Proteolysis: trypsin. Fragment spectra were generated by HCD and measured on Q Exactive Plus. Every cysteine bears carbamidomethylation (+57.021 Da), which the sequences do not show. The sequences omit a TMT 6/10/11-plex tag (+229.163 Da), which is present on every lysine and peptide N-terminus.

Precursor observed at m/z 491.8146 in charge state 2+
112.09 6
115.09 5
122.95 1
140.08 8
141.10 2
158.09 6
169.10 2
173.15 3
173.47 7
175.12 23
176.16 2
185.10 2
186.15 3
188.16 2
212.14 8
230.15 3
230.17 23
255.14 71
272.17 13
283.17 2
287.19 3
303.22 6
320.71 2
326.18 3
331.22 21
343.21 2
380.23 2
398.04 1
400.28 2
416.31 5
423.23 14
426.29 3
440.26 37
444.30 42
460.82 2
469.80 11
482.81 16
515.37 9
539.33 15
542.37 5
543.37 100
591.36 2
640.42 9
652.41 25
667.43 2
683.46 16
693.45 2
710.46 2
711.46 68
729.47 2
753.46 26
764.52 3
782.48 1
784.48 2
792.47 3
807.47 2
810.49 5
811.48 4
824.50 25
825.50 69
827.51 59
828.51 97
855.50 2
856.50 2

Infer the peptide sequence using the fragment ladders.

Since the precursor at m/z 491.8146 has charge 2+, its neutral mass is 981.615 Da.

y series, read from the C-terminus, starting from water plus a proton (19.018):
y1 175.12: +156.10 = R
y2 272.17: +97.05 = P
y3 343.21: +71.04 = A
y4 440.26: +97.05 = P
y5 539.33: +99.07 = V
y6 652.41: +113.08 = L/I
From the last y ion to the intact peptide (MH+): 330.21 = T with the terminal +229.16

b ladder as read from the N-terminus, with a proton (1.007) as the base:
b1 331.22: +330.21 = T with the terminal +229.16
b2 444.30: +113.08 = L/I
b3 543.37: +99.07 = V
b4 640.42: +97.05 = P
b5 711.46: +71.04 = A
Subtract the last b ion from the whole peptide (MH+, less water): 253.15 = a gap that could be P + R

TLVPAPR, calculated mass 981.617 Da, is the peptide that was matched. These steps cannot tell L from I.

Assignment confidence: near certain
Annotated peaks:
112.09 imm. R-NH3
141.10 internal PA-CO
158.09 y1-NH3
169.10 internal PA
175.12 y1
230.17 tag ion
255.14 y2-NH3
272.17 y2
303.22 a1
326.18 y3-NH3
331.22 b1
343.21 y3
416.31 a2
423.23 y4-NH3
426.29 b2-H2O
440.26 y4
444.30 b2
482.81 precursor-H2O 2+
515.37 a3
539.33 y5
543.37 b3
640.42 b4
652.41 y6
683.46 a5
693.45 b5-H2O
711.46 b5